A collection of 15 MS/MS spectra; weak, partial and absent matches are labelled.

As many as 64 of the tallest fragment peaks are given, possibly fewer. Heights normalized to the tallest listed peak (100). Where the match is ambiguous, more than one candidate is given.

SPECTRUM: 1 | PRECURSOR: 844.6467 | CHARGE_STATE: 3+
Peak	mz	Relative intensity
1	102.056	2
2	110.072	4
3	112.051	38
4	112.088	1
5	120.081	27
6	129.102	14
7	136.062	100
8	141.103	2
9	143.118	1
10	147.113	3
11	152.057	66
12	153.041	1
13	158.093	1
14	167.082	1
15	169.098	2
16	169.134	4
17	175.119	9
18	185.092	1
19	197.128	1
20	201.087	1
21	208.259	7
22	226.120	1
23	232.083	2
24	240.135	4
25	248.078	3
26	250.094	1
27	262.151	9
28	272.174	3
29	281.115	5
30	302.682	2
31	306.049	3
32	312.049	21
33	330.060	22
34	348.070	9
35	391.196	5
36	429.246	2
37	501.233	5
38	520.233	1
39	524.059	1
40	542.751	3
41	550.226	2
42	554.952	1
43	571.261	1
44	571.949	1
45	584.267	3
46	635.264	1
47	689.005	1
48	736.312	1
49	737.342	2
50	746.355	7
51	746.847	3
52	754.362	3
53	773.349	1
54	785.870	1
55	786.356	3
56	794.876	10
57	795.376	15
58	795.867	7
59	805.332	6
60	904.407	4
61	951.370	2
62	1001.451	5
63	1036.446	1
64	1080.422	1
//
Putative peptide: KFDSQDDDEATT[Phospho]PVS[Phospho]TDETDR
Est. probability: 60%
Not ruled out: KFDSQDDDEAT[Phospho]TPVS[Phospho]TDETDR (prob. 25%); another sequence or form (prob. 15%)
The doubt is over which residue is modified.
Matched peaks, assuming the first: 102.06 imm. E, 112.09 imm. R-17, 120.08 imm. F, 158.09 y1-17, 175.12 y1, 391.20 b3, 501.23 y9-98^2+, 520.23 y4, 550.23 y9^2+, 635.26 y5, 736.31 y6, 805.33 y7-98, 904.41 y8-98, 951.37 b8, 1001.45 y9-98, 1080.42 b9

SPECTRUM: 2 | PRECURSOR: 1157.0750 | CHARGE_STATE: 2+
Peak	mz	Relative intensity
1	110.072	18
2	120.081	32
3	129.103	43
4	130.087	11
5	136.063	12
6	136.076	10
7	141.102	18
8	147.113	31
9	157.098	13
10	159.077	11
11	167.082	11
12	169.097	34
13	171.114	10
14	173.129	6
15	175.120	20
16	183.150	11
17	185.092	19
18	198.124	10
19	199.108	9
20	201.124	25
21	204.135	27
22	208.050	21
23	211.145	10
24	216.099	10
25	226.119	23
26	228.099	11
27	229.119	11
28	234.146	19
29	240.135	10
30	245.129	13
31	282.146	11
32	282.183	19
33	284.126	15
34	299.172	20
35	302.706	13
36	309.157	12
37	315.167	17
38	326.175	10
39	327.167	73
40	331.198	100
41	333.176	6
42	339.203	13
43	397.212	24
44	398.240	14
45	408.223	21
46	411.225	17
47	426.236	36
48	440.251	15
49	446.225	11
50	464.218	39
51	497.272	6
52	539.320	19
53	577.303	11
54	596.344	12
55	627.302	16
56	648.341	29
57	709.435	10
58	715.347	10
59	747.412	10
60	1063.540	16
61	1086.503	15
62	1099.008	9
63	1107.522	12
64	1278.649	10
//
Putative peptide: VTGS[Phospho]VIGIDLGTTNSAVAIMEGK
Est. probability: 85%
Not ruled out: VTGSVIGIDLGTTNS[Phospho]AVAIMEGK (prob. 5%)
The doubt is over which residue is modified.
Matched peaks, assuming the first: 129.10 y1-18, 130.09 y1-17, 147.11 y1, 173.13 a2, 201.12 b2, 204.14 y2, 240.14 b3-18, 315.17 y3-18, 327.17 b4-98, 333.18 y3, 426.24 b5-98, 464.22 y4, 539.32 b6-98, 577.30 y5, 596.34 b7-98, 648.34 y6, 747.41 y7, 1278.65 y13

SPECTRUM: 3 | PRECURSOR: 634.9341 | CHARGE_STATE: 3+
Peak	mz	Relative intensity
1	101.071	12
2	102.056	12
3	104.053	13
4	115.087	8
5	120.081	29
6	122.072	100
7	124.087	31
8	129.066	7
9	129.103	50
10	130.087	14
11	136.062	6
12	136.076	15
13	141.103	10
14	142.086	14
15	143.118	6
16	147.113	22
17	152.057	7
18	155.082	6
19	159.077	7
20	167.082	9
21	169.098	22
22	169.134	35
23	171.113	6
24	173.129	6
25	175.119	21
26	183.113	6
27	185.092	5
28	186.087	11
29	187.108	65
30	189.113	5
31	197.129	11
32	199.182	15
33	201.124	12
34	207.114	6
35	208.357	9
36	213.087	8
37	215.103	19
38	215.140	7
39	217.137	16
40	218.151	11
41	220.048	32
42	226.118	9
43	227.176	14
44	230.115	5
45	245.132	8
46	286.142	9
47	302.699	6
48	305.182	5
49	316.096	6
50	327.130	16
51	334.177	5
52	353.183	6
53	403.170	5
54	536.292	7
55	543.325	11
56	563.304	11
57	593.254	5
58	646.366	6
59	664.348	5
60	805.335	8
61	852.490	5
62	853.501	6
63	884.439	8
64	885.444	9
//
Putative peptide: SFEYLDEDVPDDSESR
Est. probability: 60%
Not ruled out: another sequence or form (prob. 40%)
Matched peaks: 102.06 imm. E, 120.08 imm. F, 136.08 imm. Y, 175.12 y1, 207.11 a2, 403.17 y7^2+, 593.25 y5, 805.34 y7

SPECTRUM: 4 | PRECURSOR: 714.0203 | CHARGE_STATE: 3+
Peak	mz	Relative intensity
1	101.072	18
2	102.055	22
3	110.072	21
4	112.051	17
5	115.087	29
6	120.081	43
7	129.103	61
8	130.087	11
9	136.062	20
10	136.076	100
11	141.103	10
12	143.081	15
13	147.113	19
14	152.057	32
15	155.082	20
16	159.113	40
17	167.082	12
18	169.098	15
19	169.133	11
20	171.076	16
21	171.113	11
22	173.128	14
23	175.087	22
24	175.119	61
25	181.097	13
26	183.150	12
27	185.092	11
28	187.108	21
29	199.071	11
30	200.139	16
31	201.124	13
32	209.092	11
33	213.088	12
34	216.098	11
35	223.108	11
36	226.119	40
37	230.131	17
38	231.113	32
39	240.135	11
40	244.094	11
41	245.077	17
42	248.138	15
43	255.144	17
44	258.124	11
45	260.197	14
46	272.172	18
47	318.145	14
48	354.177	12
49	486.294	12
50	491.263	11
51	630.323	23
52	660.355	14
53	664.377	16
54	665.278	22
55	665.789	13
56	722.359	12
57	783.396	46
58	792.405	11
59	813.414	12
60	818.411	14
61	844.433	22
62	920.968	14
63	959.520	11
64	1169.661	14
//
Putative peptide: SLPHLPS[Phospho]PTVAAASTPSSSPR
Est. probability: 65%
Not ruled out: SLPHLPSPT[Phospho]VAAASTPSSSPR (prob. 10%); S[Phospho]LPHLPSPTVAAASTPSSSPR (prob. 5%); another sequence or form (prob. 20%)
The doubt is over which residue is modified.
Matched peaks, assuming the first: 110.07 imm. H, 173.13 a2, 175.12 y1, 201.12 b2, 255.14 y2-17, 272.17 y2, 630.32 y6, 818.41 y8

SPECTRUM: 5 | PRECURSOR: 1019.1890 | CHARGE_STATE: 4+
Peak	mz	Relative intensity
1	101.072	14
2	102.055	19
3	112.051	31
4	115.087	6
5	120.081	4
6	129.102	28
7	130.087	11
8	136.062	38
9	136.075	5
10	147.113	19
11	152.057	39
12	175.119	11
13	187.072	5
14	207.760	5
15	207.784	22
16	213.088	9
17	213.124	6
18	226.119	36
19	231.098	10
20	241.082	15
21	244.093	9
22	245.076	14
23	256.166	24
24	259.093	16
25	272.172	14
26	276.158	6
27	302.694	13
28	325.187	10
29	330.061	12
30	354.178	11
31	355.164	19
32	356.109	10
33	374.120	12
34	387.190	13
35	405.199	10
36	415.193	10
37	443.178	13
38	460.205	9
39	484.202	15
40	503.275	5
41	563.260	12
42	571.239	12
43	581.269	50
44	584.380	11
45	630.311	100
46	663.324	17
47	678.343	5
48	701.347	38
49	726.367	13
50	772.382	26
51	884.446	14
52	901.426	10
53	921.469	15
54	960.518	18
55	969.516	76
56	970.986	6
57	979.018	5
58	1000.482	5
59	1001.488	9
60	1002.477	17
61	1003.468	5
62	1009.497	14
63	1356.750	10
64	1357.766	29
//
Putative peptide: AAIVNGQTEPTEDQVQAGEEDEEEEDEETEAAPQEEK
Est. probability: 90%
Matched peaks: 101.07 imm. Q, 102.06 imm. E, 115.09 a2, 129.10 y1-18, 130.09 y1-17, 147.11 y1, 256.17 b3, 276.16 y2, 355.16 int PQE, 356.11 int EED-18, 374.12 int EED, 387.19 y3-18, 405.20 y3, 443.18 int PTED, 484.20 int PQEE, 571.24 int PTEDQ, 630.31 y5, 701.35 y6, 772.38 y7, 884.45 b9, 901.43 y8, 1002.48 y9

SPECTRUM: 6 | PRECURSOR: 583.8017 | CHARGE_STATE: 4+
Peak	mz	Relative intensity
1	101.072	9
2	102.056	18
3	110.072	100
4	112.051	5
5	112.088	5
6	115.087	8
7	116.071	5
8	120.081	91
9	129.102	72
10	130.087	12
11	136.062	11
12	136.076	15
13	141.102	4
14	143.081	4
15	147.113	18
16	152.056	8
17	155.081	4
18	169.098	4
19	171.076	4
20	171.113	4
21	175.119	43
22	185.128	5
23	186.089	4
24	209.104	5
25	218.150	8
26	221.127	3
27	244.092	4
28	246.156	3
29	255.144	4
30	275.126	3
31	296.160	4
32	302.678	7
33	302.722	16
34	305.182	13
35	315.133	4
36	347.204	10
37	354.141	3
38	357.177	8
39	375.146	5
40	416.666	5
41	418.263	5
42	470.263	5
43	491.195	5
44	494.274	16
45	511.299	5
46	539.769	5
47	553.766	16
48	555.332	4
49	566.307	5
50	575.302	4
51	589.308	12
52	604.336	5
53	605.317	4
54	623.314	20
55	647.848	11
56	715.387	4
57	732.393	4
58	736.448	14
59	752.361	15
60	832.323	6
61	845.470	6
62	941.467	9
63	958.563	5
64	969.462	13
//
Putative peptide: VS[Phospho]STLDRDAIHVLINEAISAK
Est. probability: 55%
Not ruled out: VSS[Phospho]TLDRDAIHVLINEAISAK (prob. 25%); VSST[Phospho]LDRDAIHVLINEAISAK (prob. 15%)
The doubt is over which residue is modified.
Matched peaks, assuming the first: 102.06 imm. E, 110.07 imm. H, 112.09 imm. R-17, 129.10 y1-18, 130.09 y1-17, 147.11 y1, 169.10 b2-98, 218.15 y2, 305.18 y3, 357.18 b4-98, 418.26 y4, 470.26 b5-98, 589.31 b11-98^2+, 732.39 y7, 845.47 y8, 958.56 y9

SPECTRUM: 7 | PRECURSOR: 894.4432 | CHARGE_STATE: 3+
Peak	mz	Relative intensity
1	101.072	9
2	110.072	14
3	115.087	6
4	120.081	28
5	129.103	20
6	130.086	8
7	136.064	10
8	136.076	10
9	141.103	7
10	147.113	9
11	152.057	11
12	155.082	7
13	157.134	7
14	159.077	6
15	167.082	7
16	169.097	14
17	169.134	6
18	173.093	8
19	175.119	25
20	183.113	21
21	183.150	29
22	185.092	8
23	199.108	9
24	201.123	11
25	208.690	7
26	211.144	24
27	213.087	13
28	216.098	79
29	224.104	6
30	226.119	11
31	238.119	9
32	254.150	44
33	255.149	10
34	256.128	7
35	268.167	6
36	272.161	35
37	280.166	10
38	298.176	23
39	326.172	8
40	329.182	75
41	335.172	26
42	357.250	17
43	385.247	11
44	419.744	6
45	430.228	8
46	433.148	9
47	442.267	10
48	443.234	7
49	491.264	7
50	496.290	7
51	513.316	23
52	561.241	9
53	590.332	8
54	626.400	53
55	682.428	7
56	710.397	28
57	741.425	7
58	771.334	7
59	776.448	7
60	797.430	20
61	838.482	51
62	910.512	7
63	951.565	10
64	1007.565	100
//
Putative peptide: TNLIPPGTPDEDES[Phospho]AILPDIPQLR
Est. probability: 55%
Not ruled out: TNLIPPGT[Phospho]PDEDESAILPDIPQLR (prob. 35%)
The doubt is over which residue is modified.
Matched peaks, assuming the first: 101.07 imm. Q, 175.12 y1, 216.10 b2, 238.12 int PGT-18, 256.13 int PGT, 326.17 int LPD, 329.18 b3, 419.74 y7^2+, 442.27 b4, 496.29 y4-17, 513.32 y4, 626.40 y5, 741.43 y6, 838.48 y7, 951.57 y8

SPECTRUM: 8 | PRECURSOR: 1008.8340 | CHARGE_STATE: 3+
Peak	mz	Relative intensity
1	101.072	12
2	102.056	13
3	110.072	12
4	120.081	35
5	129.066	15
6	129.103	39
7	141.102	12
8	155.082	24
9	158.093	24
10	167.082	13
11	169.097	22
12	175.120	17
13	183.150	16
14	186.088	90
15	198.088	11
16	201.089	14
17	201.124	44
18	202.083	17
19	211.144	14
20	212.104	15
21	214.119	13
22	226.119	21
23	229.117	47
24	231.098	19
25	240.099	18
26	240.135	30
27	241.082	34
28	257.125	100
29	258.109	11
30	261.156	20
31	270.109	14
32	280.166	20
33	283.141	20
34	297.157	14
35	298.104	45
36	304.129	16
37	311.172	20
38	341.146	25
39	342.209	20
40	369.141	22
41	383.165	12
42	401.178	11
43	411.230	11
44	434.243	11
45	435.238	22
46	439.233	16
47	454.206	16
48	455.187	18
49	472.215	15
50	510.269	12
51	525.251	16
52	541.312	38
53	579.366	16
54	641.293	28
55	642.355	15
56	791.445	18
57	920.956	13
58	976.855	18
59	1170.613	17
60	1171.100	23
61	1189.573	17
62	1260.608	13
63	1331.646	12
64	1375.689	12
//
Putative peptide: DLLSNVGSGGAAAAPAAAGAAAAGGAAEEAKAEEK
Est. probability: 60%
Not ruled out: another sequence or form (prob. 40%)
Matched peaks: 102.06 imm. E, 129.10 y1-18, 201.12 a2, 229.12 b2, 920.96 y21^2+, 1189.57 y12, 1260.61 y13, 1331.65 y14

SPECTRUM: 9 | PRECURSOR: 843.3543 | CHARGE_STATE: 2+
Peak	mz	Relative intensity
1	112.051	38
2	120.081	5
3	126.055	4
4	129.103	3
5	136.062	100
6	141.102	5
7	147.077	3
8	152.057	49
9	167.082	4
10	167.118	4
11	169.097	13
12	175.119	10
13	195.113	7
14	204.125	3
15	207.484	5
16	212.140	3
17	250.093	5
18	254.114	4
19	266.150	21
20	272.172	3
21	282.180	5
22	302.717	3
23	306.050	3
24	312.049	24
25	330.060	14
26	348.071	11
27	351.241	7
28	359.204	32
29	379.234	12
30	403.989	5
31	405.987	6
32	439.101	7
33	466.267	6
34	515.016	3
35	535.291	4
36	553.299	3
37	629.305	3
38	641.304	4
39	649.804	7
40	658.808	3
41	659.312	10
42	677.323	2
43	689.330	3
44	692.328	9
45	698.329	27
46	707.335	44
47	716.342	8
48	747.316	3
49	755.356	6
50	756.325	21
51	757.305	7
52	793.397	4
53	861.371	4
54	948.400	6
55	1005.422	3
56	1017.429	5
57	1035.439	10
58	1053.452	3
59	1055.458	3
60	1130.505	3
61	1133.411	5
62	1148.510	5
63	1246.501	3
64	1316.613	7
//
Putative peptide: SSPPALSSS[Phospho]DSGSSPSR
Est. probability: 30%
Not ruled out: SSPPALSSSDSGSS[Phospho]PSR (prob. 30%); SSPPALSS[Phospho]SDSGSSPSR (prob. 15%); SSPPALS[Phospho]SSDSGSSPSR (prob. 10%); another sequence or form (prob. 15%)
The doubt is over which residue is modified.
Matched peaks, assuming the first: 147.08 a2, 175.12 y1, 254.11 b3-18, 266.15 int PPA, 282.18 int PAL, 359.20 y3, 379.23 int PPAL, 466.27 int PPALS, 535.29 b6-18, 553.30 b6, 658.81 y14-98^2+, 659.31 y7-18, 677.32 y7, 707.34 y15-98^2+, 747.32 y15-18^2+, 756.33 y15^2+, 861.37 y9-98, 948.40 y10-98, 1035.44 y11-98, 1055.46 b12-98, 1133.41 y11, 1148.51 y12-98, 1246.50 y12, 1316.61 y14-98

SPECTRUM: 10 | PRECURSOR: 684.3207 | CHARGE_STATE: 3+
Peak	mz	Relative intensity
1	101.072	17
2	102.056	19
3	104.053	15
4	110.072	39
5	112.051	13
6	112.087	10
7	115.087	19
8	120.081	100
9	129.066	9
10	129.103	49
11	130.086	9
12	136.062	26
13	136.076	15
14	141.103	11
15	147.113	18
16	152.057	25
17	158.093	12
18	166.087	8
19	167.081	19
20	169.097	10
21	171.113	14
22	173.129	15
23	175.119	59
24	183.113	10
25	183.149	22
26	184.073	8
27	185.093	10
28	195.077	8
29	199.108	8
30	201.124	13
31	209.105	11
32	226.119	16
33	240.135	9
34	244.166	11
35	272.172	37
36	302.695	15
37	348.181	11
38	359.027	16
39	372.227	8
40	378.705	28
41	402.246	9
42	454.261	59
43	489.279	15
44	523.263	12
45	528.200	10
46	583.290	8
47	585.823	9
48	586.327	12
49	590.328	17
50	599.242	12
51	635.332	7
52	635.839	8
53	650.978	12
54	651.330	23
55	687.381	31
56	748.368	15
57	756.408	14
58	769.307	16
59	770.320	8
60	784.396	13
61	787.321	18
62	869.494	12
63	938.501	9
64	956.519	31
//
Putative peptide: MAGMHASTPISLS[Phospho]PTSGGIR
Est. probability: 99%
Matched peaks: 104.05 imm. M, 110.07 imm. H, 112.09 imm. R-17, 158.09 y1-17, 175.12 y1, 378.71 y8-98^2+, 402.25 y4, 489.28 y5, 528.20 b5, 590.33 y6, 599.24 b6, 687.38 y7, 756.41 y8-98, 769.31 b8-18, 787.32 b8, 869.49 y9-98, 956.52 y10-98

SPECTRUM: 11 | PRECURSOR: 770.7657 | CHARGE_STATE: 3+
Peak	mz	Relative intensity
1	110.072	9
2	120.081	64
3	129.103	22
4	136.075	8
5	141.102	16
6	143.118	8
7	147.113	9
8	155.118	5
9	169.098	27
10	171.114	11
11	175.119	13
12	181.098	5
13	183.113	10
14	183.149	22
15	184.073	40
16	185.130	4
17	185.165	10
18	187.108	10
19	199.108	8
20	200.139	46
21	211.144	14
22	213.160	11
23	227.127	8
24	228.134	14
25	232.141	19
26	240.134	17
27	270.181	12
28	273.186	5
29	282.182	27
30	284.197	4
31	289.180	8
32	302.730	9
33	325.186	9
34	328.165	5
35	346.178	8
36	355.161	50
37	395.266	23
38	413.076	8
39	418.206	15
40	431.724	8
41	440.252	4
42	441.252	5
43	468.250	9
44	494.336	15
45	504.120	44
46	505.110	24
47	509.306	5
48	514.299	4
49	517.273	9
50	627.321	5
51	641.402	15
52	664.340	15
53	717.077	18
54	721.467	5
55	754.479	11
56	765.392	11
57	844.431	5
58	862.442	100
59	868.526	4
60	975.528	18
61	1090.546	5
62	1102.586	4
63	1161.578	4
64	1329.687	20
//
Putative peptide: NLPIALVFLPAADIPTFVGEGR
Est. probability: 99%
Matched peaks: 120.08 imm. F, 141.10 int PA-28, 169.10 int PA, 171.11 int PT-28, 175.12 y1, 181.10 y3^2+, 183.15 int LP-28, 185.13 int IA, 185.17 int LV-28, 199.11 int PT, 200.14 a2, 211.14 int LP, 213.16 int LV, 228.13 b2, 232.14 y2, 240.13 int PAA, 282.18 int PIA, 284.20 int ALV, 325.19 b3, 328.17 int PTF-18, 346.18 int PTF, 355.16 int PAAD, 395.27 int LPIA, 418.21 y4, 431.72 y8^2+, 494.34 int PIALV, 509.31 b5, 517.27 y5, 641.40 int PIALVF, 664.34 y6, 721.47 b7, 765.39 y7, 844.43 y8-18, 862.44 y8, 868.53 b8, 975.53 y9, 1090.55 y10, 1161.58 y11, 1329.69 y13

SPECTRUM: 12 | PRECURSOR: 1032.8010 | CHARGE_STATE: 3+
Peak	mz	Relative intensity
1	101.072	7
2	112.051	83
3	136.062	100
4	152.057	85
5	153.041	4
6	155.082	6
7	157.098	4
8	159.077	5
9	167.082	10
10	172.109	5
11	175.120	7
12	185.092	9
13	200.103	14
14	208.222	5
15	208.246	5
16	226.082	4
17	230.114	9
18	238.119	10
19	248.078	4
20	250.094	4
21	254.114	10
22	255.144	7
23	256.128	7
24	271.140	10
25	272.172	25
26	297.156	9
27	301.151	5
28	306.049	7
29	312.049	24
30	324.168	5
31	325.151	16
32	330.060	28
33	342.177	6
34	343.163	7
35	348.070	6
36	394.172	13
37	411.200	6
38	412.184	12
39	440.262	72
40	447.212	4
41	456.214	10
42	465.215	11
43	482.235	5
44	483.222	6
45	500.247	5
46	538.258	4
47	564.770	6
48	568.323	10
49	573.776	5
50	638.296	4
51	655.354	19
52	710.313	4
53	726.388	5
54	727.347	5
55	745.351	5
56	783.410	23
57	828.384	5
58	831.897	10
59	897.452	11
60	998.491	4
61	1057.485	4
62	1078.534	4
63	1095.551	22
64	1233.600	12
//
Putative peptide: QAAASASSATTQAATPSASSSS[Phospho]PTNGASQPAPR
Est. probability: 45%
Not ruled out: QAAASASSATTQAAT[Phospho]PSASSSSPTNGASQPAPR (prob. 15%); QAAASASSATTQAATPSASSS[Phospho]SPTNGASQPAPR (prob. 10%); QAAASASSATTQAATPSASS[Phospho]SSPTNGASQPAPR (prob. 10%); another sequence or form (prob. 20%)
The doubt is over which residue is modified.
Matched peaks, assuming the first: 101.07 a1, 172.11 y3^2+, 175.12 y1, 200.10 b2, 230.11 int AAS, 238.12 int PSA-18, 254.11 b3-17, 255.14 y2-17, 256.13 int PSA, 271.14 b3, 272.17 y2, 297.16 int QPA, 301.15 int TQA, 324.17 b4-18, 325.15 b4-17, 342.18 b4, 343.16 int PSAS, 411.20 b5-18, 412.18 b5-17, 440.26 y4, 482.24 b6-18, 483.22 b6-17, 500.25 b6, 568.32 y5, 655.35 y6, 726.39 y7, 727.35 b9-18, 745.35 b9, 783.41 y8, 828.38 b10-18, 897.45 y9, 998.49 y10, 1057.49 b12-18, 1078.53 y11-17, 1095.55 y11

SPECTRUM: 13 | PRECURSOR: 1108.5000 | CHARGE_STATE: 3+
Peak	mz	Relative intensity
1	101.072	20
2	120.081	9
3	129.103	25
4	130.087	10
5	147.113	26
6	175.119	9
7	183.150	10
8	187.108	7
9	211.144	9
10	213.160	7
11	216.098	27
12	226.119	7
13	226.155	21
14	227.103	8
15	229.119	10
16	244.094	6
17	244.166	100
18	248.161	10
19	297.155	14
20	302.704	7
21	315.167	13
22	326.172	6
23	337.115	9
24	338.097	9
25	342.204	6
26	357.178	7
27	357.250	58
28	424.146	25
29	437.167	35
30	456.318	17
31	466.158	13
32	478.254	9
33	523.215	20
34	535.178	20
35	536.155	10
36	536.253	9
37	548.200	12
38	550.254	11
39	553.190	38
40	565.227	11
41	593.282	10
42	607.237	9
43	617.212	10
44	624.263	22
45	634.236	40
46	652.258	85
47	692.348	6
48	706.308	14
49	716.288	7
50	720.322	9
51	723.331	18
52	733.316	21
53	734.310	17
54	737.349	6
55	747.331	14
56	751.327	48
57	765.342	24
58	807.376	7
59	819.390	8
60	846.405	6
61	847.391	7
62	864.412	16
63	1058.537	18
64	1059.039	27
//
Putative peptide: KDQY[Phospho]VPEVSALDFTQNSESGQLDVDTETK
Est. probability: 35%
Not ruled out: KDQYVPEVS[Phospho]ALDFTQNSESGQLDVDTETK (prob. 15%); KDQYVPEVSALDFTQNSES[Phospho]GQLDVDTETK (prob. 5%); another sequence or form (prob. 45%)
The doubt is over which residue is modified.
Matched peaks, assuming the first: 101.07 imm. Q, 120.08 imm. F, 129.10 y1-18, 130.09 y1-17, 147.11 y1, 226.12 b2-18, 227.10 b2-17, 248.16 y2, 478.25 y4, 593.28 y5, 692.35 y6, 807.38 y7

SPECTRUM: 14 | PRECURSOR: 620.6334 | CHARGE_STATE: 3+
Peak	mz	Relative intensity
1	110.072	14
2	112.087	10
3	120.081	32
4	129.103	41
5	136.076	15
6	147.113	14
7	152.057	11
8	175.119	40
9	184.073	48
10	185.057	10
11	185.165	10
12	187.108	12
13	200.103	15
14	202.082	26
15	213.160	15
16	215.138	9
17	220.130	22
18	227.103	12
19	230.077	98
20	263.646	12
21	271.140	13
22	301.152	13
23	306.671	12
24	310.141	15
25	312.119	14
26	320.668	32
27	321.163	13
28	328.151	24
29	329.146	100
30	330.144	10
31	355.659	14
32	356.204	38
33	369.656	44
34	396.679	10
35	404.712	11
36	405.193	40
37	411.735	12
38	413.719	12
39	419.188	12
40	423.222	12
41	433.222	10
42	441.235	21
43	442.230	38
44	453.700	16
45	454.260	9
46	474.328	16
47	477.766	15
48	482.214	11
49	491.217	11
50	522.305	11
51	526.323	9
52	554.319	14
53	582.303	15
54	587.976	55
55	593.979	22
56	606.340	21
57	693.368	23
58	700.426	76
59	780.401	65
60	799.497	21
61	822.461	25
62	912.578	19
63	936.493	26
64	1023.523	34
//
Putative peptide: RRGS[Phospho]SNVSGVSSGFLNR
Est. probability: 85%
Not ruled out: RRGSS[Phospho]NVSGVSSGFLNR (prob. 15%)
The doubt is over which residue is modified.
Matched peaks, assuming the first: 112.09 imm. R-17, 120.08 imm. F, 175.12 y1, 220.13 b4-98^2+, 263.65 b5-98^2+, 301.15 int SNV, 320.67 b6-98^2+, 369.66 b6^2+, 413.72 b8-98^2+, 419.19 b7^2+, 442.23 b9-98^2+, 453.70 b8-18^2+, 482.21 b9-18^2+, 491.22 b9^2+, 587.98 precursor-98^3+, 606.34 y5, 693.37 y6, 780.40 y7, 936.49 y9, 1023.52 y10

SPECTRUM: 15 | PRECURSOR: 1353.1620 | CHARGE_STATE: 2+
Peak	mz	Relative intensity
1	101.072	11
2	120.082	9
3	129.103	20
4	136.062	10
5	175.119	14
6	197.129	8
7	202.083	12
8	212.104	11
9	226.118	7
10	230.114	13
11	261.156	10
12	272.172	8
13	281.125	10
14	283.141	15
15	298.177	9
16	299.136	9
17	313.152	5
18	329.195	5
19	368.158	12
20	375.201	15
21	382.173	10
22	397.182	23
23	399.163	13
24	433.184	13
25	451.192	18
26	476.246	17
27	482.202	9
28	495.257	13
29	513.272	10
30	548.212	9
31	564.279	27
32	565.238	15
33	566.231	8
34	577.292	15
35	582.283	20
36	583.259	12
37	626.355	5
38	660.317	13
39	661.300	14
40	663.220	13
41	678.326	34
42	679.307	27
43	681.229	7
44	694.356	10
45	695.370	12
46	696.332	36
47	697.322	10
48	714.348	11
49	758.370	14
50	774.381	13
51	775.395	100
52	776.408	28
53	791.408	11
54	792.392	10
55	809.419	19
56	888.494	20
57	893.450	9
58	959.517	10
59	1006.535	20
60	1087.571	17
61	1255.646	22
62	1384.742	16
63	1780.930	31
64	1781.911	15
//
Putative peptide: NSS[Phospho]QTTLIPGQNPSLGAALPTTTNNK
Est. probability: 55%
Not ruled out: NSSQTT[Phospho]LIPGQNPSLGAALPTTTNNK (prob. 20%); NSSQT[Phospho]TLIPGQNPSLGAALPTTTNNK (prob. 15%); NS[Phospho]SQTTLIPGQNPSLGAALPTTTNNK (prob. 5%)
The doubt is over which residue is modified.
Matched peaks, assuming the first: 101.07 imm. Q, 129.10 y1-18, 202.08 b2, 261.16 y2, 281.13 int NPS-18, 283.14 int PGQ, 298.18 int PSL, 299.14 int NPS, 375.20 y3, 397.18 int PGQN, 399.16 b4-98, 476.25 y4, 577.29 y5, 681.23 b6-18, 714.35 b7-98, 758.37 y7-17, 775.40 y7, 888.49 y8, 959.52 y9, 1087.57 y11, 1384.74 y14, 1780.93 y18

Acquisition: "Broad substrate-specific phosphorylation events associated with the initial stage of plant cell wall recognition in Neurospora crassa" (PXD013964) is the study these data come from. Species sampled: Neurospora crassa. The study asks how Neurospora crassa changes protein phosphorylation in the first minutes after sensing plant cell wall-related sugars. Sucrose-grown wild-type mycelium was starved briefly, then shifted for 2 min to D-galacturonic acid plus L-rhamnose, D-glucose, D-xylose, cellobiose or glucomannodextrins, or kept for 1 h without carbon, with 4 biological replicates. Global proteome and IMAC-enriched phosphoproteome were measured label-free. The proteins were cleaved with trypsin. Instrument: Q Exactive.